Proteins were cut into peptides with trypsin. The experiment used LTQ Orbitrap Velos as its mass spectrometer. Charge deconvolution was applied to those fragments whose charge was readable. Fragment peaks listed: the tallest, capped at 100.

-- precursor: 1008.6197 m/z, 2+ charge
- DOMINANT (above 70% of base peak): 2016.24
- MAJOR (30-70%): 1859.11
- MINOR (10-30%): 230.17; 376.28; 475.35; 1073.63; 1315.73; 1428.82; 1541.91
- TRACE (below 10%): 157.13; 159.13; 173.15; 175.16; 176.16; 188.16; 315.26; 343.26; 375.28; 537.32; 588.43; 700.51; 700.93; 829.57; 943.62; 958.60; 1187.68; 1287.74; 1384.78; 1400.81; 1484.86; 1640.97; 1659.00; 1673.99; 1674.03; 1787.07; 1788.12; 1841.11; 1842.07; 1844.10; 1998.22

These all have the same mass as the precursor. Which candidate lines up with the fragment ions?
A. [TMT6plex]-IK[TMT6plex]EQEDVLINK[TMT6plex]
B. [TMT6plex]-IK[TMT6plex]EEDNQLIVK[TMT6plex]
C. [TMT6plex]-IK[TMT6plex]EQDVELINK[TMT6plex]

[TMT6plex]-IK[TMT6plex]EEDNQLIVK[TMT6plex], option B. Matched b and y ions stand at 7 for A, 16 for B and 7 for C.

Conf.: 0.99
Ion assignments:
* 376.28 = y1
* 475.35 = y2
* 588.43 = y3
* 943.62 = y6
* 1673.99 = y10
* 343.26 = b1
* 700.51 = b2
* 829.57 = b3
* 958.60 = b4
* 1073.63 = b5
* 537.32 = b5^2
* 1187.68 = b6
* 1315.73 = b7
* 1428.82 = b8
* 1541.91 = b9
* 1640.97 = b10
* 315.26 = a1
* 1287.74 = a7
* 2016.24 = p
* 230.17 = cleaved tag